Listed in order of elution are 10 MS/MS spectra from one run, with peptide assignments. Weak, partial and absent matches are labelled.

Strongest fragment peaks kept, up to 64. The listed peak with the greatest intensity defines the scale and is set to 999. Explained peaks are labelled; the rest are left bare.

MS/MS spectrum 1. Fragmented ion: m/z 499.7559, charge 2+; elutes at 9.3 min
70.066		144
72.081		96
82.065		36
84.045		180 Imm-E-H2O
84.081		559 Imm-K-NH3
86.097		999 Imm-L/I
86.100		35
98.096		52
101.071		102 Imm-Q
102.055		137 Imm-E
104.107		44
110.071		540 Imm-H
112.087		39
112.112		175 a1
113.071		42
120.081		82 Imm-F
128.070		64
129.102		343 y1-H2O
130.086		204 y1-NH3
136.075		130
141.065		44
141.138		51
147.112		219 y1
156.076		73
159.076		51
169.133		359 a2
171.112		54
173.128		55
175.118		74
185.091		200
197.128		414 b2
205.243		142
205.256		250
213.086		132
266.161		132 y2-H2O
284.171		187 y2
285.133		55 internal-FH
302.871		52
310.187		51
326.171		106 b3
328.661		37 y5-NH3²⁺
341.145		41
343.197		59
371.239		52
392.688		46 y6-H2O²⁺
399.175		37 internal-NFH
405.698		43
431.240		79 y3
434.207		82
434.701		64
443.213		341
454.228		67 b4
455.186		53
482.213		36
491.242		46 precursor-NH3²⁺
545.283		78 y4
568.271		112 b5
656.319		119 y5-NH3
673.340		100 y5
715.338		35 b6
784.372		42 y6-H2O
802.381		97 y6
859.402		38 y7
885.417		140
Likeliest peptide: [+26.0157]-LGEQNFHK 0.35
Measured neutral mass: 997.497 Da

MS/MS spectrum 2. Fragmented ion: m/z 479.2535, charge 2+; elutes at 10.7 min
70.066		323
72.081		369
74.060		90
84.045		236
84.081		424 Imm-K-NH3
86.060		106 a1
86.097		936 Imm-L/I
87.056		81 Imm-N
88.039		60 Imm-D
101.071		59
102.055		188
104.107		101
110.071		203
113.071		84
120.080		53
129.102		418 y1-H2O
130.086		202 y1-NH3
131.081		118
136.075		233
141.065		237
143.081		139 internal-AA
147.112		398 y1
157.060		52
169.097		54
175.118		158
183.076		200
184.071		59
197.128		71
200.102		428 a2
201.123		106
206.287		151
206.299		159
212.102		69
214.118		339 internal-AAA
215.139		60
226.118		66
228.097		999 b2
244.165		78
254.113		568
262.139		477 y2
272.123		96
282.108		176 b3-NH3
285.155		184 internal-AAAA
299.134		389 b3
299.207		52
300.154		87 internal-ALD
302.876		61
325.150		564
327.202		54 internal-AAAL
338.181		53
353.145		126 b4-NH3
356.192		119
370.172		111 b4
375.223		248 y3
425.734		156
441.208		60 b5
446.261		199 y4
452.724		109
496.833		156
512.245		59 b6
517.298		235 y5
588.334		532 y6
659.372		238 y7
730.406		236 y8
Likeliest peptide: [+26.0157]-SNAAAAALDK 0.85
Calculated mass: 956.4927 Da | Measured neutral mass: 956.492 Da | Order taken from the database: S1-N2

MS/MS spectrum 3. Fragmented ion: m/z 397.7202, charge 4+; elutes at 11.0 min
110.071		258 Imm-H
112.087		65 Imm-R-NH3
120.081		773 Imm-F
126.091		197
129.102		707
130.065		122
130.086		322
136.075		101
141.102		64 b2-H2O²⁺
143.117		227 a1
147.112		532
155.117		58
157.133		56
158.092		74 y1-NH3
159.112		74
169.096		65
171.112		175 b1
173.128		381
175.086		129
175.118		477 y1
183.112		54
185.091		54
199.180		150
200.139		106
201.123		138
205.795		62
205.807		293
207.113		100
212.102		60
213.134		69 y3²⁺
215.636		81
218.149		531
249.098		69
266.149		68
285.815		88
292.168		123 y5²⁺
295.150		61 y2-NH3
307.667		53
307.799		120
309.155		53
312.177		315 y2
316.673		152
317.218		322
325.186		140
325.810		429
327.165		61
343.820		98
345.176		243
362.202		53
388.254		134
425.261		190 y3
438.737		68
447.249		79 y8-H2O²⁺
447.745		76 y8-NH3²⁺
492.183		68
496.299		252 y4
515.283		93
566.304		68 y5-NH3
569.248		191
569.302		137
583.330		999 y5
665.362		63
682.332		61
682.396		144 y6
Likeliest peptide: [+42.0106]-KKGSSFQTVSALHR 0.50
Measured neutral mass: 1586.852 Da

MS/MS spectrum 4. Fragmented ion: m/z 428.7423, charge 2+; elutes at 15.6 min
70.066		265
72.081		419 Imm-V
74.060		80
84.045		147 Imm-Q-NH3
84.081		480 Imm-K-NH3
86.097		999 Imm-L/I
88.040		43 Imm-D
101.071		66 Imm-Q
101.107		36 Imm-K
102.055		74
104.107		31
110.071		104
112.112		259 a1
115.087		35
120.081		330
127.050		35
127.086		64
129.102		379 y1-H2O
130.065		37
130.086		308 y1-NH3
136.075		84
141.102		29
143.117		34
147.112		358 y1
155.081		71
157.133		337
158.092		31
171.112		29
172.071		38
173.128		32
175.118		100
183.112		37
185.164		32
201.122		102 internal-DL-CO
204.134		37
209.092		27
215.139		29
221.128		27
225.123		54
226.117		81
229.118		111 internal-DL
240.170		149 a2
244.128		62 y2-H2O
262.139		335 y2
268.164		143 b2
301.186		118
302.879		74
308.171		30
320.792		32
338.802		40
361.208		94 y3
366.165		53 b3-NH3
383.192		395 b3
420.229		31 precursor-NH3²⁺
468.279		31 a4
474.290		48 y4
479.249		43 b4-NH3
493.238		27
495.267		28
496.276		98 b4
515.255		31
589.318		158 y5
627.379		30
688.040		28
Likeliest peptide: [+26.0157]-LQDLVDK 0.90
Calculated mass: 855.4702 Da | Measured neutral mass: 855.470 Da | Order taken from the database: L1-Q2

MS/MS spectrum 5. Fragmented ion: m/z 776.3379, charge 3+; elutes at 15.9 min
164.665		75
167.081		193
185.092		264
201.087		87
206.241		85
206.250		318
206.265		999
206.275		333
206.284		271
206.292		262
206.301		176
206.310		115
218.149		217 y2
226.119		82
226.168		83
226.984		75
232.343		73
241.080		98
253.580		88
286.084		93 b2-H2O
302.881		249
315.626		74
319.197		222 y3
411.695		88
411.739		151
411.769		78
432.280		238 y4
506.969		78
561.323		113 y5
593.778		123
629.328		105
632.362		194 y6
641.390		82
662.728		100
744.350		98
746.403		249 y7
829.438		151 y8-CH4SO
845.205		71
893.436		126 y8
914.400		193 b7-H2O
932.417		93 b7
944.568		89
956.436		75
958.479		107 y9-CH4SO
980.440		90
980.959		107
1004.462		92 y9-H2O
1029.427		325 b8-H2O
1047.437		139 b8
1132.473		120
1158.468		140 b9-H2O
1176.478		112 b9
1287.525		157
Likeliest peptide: [+43.0058]-EMTERLEDEEEM[+15.9949]NAELTAK 0.60
Measured neutral mass: 2325.992 Da

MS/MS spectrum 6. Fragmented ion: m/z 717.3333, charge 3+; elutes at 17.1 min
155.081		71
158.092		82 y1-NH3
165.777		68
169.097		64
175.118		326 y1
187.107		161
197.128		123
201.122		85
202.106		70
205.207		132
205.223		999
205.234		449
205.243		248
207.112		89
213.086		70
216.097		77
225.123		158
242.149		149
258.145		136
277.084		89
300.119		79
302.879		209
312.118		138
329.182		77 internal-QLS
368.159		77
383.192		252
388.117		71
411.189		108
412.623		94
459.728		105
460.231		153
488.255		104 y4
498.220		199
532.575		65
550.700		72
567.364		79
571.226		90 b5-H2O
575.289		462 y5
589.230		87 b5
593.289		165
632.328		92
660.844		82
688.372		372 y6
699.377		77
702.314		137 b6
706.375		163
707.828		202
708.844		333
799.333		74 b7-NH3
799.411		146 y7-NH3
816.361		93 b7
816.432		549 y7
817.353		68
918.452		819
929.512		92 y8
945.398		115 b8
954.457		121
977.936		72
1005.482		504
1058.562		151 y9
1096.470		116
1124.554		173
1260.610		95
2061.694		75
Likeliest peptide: [+27.9949]-KMEGDLNEM[+15.9949]EIQLSQANR 0.75
Measured neutral mass: 2148.978 Da

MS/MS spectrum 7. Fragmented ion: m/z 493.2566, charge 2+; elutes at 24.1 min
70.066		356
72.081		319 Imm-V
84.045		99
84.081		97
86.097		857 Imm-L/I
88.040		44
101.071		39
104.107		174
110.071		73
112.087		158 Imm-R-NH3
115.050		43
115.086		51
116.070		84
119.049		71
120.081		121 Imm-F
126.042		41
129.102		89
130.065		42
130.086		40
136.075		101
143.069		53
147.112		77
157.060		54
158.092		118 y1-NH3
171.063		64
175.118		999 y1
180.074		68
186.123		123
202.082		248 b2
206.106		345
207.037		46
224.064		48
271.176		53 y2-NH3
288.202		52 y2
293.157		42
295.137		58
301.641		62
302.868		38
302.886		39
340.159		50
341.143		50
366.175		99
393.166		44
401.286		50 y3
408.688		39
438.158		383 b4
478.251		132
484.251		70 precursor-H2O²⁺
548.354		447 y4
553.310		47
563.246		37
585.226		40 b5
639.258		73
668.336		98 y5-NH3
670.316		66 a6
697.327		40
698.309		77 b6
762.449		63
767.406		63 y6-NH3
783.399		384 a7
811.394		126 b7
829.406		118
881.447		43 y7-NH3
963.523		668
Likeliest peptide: SNVDFLLR and a sodium ion in place of a proton (+21.982 Da), position not fixed by the fragments 0.90
Protein: Methylcrotonoyl-CoA carboxylase subunit alpha, mitochondrial (Mccc1, Q99MR8) | Measured neutral mass: 984.499 Da

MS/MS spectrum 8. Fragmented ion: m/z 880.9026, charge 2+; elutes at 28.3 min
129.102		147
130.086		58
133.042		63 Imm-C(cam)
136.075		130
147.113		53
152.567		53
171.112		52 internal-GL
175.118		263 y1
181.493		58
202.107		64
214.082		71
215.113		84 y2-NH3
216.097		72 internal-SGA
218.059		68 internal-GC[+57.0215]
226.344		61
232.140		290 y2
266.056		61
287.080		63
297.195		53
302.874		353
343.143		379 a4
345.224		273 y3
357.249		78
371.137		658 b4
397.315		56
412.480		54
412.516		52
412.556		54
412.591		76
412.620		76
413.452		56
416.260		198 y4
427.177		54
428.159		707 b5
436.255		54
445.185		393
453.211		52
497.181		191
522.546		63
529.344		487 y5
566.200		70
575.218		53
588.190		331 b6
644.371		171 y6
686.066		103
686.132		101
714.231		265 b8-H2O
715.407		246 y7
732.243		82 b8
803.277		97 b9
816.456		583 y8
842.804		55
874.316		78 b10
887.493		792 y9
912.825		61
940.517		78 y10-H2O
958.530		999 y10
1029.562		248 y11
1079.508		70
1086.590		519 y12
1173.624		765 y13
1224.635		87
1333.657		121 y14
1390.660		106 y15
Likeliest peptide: C[+39.9949]GGLGC[+57.0215]SGAAATADLALGR 0.55
Measured neutral mass: 1759.791 Da

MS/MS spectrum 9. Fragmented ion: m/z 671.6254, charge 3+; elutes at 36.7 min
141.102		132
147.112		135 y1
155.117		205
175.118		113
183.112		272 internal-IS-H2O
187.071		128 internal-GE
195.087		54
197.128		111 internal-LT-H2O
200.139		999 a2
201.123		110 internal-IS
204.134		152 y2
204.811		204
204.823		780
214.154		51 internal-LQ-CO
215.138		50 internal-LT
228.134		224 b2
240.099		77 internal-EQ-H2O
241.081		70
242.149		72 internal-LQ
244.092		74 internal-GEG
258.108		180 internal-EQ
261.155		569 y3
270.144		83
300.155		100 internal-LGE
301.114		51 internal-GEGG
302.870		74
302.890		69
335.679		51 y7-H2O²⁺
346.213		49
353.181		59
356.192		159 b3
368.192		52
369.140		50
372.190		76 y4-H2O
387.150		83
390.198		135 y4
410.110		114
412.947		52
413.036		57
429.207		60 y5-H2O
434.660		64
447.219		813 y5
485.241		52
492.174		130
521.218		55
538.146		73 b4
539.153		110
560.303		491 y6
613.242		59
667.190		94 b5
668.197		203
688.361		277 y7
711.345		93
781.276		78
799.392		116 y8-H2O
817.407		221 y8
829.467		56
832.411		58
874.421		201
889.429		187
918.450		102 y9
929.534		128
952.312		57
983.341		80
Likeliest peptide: NLQEEISDLTEQLGEGGK + an iron(III) ion in place of three protons (+52.911 Da) (site open) 0.90
Protein: Myosin-6 (Myh6, Q02566) | Measured neutral mass: 2011.854 Da

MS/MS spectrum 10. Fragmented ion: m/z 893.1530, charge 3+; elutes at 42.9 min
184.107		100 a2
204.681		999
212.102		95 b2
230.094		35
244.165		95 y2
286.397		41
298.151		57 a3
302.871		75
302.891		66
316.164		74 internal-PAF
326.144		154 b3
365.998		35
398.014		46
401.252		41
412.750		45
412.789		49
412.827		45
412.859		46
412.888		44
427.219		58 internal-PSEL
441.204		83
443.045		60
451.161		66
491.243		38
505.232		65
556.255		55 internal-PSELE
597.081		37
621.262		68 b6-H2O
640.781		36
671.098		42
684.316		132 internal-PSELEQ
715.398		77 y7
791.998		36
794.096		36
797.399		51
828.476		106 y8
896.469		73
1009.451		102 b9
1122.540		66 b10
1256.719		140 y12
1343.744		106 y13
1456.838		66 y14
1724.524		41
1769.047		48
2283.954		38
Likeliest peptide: [+26.0157]-NANPSELEQIVLSPAFILAAESLPK 0.40
Measured neutral mass: 2676.437 Da

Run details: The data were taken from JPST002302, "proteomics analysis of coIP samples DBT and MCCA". Sample organism: Mus musculus. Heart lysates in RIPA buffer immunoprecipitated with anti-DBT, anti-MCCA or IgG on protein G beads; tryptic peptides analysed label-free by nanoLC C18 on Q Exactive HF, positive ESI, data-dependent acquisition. The sample: treatment: anti-MCCA antibody pull-down. The peptides result from digestion with trypsin. The fragmentation method was HCD.